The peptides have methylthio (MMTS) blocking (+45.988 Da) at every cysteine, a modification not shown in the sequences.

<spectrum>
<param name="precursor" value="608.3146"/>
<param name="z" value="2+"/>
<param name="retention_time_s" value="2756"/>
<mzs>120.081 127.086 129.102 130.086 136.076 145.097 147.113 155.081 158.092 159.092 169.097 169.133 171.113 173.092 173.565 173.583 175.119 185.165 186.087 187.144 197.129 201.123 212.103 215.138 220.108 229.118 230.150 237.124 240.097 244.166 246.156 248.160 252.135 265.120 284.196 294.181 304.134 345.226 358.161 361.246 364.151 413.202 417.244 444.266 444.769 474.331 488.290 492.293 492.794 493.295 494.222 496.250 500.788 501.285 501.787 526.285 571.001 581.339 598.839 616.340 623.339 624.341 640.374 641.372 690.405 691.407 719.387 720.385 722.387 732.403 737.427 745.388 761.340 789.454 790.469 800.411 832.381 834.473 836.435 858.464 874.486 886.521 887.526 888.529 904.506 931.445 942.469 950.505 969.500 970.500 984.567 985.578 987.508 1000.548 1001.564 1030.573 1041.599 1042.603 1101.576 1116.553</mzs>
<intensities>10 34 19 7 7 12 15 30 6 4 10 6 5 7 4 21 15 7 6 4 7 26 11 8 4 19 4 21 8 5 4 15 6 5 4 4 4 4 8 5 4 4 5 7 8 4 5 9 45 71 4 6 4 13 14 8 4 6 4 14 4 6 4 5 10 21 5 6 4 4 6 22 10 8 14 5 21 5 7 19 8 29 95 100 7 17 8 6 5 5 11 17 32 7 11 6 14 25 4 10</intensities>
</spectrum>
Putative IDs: {"VEELEQELAR": "almost certain"}
Molecular formula: C51H86N14O20 | Theoretical neutral mass: 1214.6143 Da | Mass error: +0.3 ppm | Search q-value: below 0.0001 | Protein: Ubiquitin-like modifier-activating enzyme 5 (Uba5, Q8VE47) | Position in protein: 12-21 | Organism: Mus musculus | Residues the ladder does not order: Q6-L8
Labelled peaks: 987.508: y8, 201.123: a2, 745.388: y6, 229.118: b2, 858.464: y7, 175.119: y1, 616.340: y5, 1116.553: y9, 358.161: b3, 158.092: y1-NH3, 970.500: y8-H2O+i, 969.500: y8-H2O, 246.156: y2

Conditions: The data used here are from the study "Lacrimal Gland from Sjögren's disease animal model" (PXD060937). Species: Mus musculus. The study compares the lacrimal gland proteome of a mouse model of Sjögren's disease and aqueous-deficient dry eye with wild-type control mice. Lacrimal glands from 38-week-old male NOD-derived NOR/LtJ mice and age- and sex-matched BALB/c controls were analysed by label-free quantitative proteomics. Conditions of this sample: material: lacrimal gland; strain: NOR/LtJ (NOD-derived); health: Sjögren's disease model (dry eye); time: 38 weeks of age; extract: urea lysate, S-Trap tryptic digest. The protein sample was treated with trypsin for digestion. Run on Orbitrap Fusion ETD, fragmented with HCD.